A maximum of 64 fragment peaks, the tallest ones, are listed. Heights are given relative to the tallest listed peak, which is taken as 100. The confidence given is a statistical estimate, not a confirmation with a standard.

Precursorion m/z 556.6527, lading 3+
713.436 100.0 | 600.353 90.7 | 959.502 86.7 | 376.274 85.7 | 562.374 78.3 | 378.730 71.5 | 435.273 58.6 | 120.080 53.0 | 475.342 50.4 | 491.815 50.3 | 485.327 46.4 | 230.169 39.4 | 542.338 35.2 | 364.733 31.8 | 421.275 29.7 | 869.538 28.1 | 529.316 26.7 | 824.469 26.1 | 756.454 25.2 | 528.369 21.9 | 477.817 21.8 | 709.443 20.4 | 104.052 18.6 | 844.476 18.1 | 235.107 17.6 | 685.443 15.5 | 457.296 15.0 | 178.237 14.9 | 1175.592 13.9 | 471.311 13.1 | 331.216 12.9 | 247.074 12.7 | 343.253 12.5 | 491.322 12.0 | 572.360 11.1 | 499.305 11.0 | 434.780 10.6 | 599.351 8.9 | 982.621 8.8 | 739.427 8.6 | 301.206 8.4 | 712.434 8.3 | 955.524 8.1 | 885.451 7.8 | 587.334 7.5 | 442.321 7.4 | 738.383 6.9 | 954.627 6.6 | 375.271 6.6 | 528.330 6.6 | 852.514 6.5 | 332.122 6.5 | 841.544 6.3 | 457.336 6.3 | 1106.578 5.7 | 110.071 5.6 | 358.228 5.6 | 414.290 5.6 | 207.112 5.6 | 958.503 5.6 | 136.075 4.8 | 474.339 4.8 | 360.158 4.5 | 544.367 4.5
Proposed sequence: [TMT6plex]-LGEALMDFSVK[TMT6plex] [0.99]
Modifications: a TMT 6/10/11-plex tag on the N-terminus and a TMT 6/10/11-plex tag on K11
Monoisotopic mass: 1666.9370 Da
Precursor mass error: -0.4 ppm
Explained intensity: 54%
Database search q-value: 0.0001
Protein: Serpin domain-containing protein (SERPING1, A0ABI7Y7Z6)
Location: 154-164
Taxon: Felis catus
Residues the ladder does not order: G2-E3
Peak assignments: {"104.05": "Imm-M", "120.08": "Imm-F", "207.11": "FS-CO internal", "230.17": "whole tag", "235.11": "FS internal", "247.07": "MD internal", "343.25": "b1", "360.16": "LMD internal", "376.27": "y1", "475.34": "y2", "529.32": "b3", "544.37": "y3-H2O", "562.37": "y3", "572.36": "a4", "600.35": "b4", "685.44": "a5", "709.44": "y4", "713.44": "b5", "824.47": "y5", "844.48": "b6", "959.50": "b7", "1106.58": "b8", "1175.59": "b9-H2O"}

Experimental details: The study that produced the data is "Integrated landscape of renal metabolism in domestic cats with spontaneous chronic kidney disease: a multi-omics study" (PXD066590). The sample under study is from Felis catus. Experimental condition: material: kidney medulla. Digestion of the proteins employed trypsin. Acquisition instrument: Orbitrap Fusion Lumos.